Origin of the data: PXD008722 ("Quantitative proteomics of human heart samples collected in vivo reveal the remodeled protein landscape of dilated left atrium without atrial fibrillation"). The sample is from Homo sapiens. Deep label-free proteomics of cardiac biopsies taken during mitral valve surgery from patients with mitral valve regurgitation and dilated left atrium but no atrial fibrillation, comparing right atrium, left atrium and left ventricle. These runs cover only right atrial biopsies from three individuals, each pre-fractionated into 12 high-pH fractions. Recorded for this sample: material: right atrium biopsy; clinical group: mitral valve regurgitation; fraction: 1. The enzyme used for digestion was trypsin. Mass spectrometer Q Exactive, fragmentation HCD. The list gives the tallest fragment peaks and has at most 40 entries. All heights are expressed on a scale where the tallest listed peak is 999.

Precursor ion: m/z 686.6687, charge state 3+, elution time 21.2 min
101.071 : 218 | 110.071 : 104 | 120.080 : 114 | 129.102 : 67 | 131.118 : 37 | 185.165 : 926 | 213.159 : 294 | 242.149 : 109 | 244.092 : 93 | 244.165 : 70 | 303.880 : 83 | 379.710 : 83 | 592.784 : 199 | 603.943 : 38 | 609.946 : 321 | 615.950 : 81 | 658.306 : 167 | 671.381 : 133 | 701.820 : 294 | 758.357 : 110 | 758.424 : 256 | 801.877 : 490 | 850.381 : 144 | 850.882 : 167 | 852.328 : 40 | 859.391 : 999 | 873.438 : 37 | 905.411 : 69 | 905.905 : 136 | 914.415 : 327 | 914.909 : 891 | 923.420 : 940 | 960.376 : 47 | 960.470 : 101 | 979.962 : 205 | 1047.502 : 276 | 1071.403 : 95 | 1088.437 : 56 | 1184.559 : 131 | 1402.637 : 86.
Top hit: VLQDSLSMHSSDSPSRSPK - confident, 99%
Chemical formula: C84H140N26O32S
Precursor mass error: -0.2 ppm
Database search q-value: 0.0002
Residues the ladder does not order: P14-S17, P18-K19
Explained peaks:
m/z 101.071: imm(Q)
m/z 110.071: imm(H)
m/z 129.102: y1-H2O
m/z 185.165: a2
m/z 213.159: b2
m/z 242.149: int. LQ
m/z 244.092: int. QD
m/z 244.165: y2
m/z 379.710: y7^2
m/z 592.784: y11^2
m/z 615.950: y17^3
m/z 658.306: y12^2
m/z 671.381: y6
m/z 701.820: y13^2
m/z 758.357: y14^2
m/z 801.877: y15^2
m/z 850.381: y16-H2O^2
m/z 850.882: y16-NH3^2
m/z 859.391: y16^2
m/z 873.438: y8
m/z 914.415: y17-H2O^2
m/z 914.909: y17-NH3^2
m/z 923.420: y17^2
m/z 960.470: y9
m/z 979.962: y18^2
m/z 1047.502: y10
m/z 1184.559: y11
m/z 1402.637: y13